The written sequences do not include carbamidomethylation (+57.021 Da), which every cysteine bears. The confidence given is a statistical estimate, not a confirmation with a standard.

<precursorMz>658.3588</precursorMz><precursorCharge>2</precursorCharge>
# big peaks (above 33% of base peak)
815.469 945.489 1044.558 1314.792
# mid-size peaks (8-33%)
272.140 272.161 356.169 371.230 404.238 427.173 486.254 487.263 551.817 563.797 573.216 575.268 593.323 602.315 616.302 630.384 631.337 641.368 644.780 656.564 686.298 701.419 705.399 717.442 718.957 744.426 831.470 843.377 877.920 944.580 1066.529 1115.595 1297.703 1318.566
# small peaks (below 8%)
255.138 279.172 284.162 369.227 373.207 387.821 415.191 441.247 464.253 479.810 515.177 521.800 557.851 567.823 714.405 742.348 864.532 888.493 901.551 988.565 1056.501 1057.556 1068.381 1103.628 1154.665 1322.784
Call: K[Lactyl]AVDEAADALLK
Estimated confidence: likely
Precursor neutral mass: 1314.703 Da
Ion assignments: 255.138 [b2-NH3], 272.161 [b2], 371.230 [b3], 486.254 [b4], 630.384 [y6], 701.419 [y7], 945.489 [y9], 1044.558 [y10], 1115.595 [y11]

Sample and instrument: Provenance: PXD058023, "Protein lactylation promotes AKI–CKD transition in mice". In terms of species, the sample is from Mus musculus. Experimental condition: material: kidney. Enzyme: trypsin. Spectrometer: timsTOF Pro. The software merged each recognised isotope cluster into one peak at charge 1.